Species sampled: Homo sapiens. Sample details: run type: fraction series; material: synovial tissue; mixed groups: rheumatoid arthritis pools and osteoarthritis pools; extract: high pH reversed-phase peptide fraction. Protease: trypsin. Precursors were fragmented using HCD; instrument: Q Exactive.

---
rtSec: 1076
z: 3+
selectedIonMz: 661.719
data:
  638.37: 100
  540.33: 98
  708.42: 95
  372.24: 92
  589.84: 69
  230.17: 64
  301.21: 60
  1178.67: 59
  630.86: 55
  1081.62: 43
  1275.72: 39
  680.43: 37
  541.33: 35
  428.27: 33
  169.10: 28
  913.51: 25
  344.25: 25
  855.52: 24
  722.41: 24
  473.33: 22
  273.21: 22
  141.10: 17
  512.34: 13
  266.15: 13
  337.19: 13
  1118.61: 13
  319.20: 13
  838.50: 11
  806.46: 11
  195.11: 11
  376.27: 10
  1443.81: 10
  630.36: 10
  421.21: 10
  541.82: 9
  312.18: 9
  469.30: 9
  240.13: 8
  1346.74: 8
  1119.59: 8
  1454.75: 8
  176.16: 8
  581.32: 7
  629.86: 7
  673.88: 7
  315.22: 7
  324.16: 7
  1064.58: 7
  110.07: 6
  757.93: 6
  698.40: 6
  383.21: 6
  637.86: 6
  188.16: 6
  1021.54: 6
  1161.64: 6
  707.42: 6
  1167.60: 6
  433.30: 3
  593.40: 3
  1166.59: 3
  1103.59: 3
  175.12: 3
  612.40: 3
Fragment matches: 376.27 = y1, 473.33 = y2, 315.22 = y3 2+, 855.52 = y5, 428.27 = y5 2+, 1081.62 = y7, 1178.67 = y8, 589.84 = y8 2+, 1275.72 = y9, 638.37 = y9 2+, 673.88 = y10 2+, 1443.81 = y11, 722.41 = y11 2+, 757.93 = y12 2+, 806.46 = y13 2+, 301.21 = b1, 372.24 = b2, 469.30 = b3, 540.33 = b4, 708.42 = b6, 612.40 = y3-NH3, 838.50 = y5-NH3, 1064.58 = y7-NH3, 1161.64 = y8-NH3, 581.32 = y8-NH3 2+, 273.21 = a1, 344.25 = a2, 512.34 = a4, 680.43 = a6, 141.10 = internal AP-CO, 169.10 = internal AP, 195.11 = internal PP, 240.13 = internal APA, 266.15 = internal PAP, 324.16 = internal PPE, 337.19 = internal APAP, 383.21 = internal PER, 421.21 = internal PPPE, 230.17 = tag ion
Match: (+229.16)-AAPAPAPPPEPERPK(+229.16) [99%]
Formula: C85[13C]8H149N21[15N]2O24
Calculated mass: 1982.1355 Da
Bond coverage: 12 of 14
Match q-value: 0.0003
Taxon: Homo sapiens
Neutral mass: 1982.135 Da
Residues whose order the peaks leave open: P9-E10, P11-E12